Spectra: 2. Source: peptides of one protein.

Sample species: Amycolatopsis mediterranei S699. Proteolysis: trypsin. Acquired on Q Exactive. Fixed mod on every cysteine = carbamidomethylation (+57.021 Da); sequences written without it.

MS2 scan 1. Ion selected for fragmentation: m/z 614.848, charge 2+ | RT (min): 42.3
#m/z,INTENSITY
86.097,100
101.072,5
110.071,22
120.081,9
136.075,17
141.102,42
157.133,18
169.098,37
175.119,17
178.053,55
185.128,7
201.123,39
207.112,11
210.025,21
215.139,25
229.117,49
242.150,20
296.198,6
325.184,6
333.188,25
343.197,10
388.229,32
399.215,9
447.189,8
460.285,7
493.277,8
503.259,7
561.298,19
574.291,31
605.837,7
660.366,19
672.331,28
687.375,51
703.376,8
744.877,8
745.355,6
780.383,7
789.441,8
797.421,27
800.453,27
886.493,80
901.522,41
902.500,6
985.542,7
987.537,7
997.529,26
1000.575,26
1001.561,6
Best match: VEVTLLADGGVR
How sure: confident, 99%
Explained peaks: y1 = 175.119, y4 = 388.229, y5 = 503.259, y6 = 574.291, y7 = 687.375, y8 = 800.453, y10 = 1000.575, b2 = 229.117, a2 = 201.123, parent-H2O^2+ = 605.837, internal LA-CO = 157.133, internal LA = 185.128, internal TL = 215.139, imm(L/I) = 86.097
Probable second peptide in the scan: AGLTPSELATLR (2+), giving b3 = 242.150, b4 = 343.197, y4 = 460.285, y7 = 789.441, y8 = 886.493, y9 = 987.537

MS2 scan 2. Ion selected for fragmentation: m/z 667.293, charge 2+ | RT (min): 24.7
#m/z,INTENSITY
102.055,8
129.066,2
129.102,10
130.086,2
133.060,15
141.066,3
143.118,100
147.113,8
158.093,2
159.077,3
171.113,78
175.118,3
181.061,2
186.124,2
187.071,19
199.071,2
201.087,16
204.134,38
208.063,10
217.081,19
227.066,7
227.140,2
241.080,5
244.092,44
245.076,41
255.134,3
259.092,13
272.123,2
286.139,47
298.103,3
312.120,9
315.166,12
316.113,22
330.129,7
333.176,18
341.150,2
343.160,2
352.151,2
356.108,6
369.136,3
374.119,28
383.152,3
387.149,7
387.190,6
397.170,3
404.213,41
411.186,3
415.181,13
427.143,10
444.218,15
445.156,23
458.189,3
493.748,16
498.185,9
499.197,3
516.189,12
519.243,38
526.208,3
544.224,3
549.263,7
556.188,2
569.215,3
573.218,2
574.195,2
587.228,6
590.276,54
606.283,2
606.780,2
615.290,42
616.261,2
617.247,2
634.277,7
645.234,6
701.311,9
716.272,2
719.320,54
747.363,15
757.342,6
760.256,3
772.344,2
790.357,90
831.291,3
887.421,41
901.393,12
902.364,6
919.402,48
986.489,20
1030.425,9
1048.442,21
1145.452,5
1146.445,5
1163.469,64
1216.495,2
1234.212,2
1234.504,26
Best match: VADEEAEADAEGK
How sure: confident, 99%
Explained peaks: y1 = 147.113, y2 = 204.134, y3 = 333.176, y4 = 404.213, y5 = 519.243, y6 = 590.276, y7 = 719.320, y8 = 790.357, y9 = 919.402, y10 = 1048.442, y11 = 1163.469, y12 = 1234.504, b2 = 171.113, b3 = 286.139, b4 = 415.181, b5 = 544.224, y1-H2O = 129.102, y1-NH3 = 130.086, y2-H2O = 186.124, y3-H2O = 315.166, y4-NH3 = 387.190, y7-H2O = 701.311, y8-H2O = 772.344, y9-H2O = 901.393, y10-H2O = 1030.425, y11-H2O = 1145.452, y11-NH3 = 1146.445, y12-H2O = 1216.495, b4-H2O = 397.170, a2 = 143.118, internal AD-CO = 159.077, internal AD = 187.071, internal EA = 201.087, internal DE-CO = 217.081, internal DE-H2O = 227.066, internal EE-H2O = 241.080, internal DE = 245.076, internal EE = 259.092, internal AEA = 272.123, internal ADE-H2O = 298.103, internal EEA-H2O = 312.120, internal ADE = 316.113, internal EEA = 330.129, internal DEE-H2O = 356.108, internal DEE = 374.119, internal AEAD = 387.149, internal ADEE = 445.156, imm(E) = 102.055

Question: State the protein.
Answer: DNA gyrase subunit B (gyrB, A0A9R0U4A8).

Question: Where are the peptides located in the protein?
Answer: VEVTLLADGGVR (61-72), VADEEAEADAEGK (210-222).

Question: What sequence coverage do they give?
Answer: Sequence coverage: 25/655 residues, 4%.